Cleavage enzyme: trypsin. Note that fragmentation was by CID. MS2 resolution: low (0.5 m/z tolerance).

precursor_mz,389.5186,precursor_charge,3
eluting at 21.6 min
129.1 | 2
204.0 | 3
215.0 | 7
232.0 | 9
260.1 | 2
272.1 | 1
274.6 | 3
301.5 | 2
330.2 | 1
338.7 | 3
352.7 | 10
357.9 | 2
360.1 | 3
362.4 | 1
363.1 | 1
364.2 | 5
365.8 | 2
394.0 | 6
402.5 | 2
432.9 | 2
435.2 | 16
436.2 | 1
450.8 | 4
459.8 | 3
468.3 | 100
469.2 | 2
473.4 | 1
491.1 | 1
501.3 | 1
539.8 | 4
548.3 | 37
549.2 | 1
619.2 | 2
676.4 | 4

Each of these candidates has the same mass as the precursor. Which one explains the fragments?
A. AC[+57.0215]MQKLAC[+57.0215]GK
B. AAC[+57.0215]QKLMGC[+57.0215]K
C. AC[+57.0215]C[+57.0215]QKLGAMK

A = AC[+57.0215]MQKLAC[+57.0215]GK. Matching b and y ions: 13 for A, 4 for B and 5 for C.

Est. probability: 0.99
Annotated peaks:
mz,ion
364.2,y3
435.2,y4
274.6,y5^2
676.4,y6
338.7,y6^2
468.3,y8^2
365.8,y9^3
232.0,b2
619.2,b5
548.3,y5 or y9^2
436.2,y4+i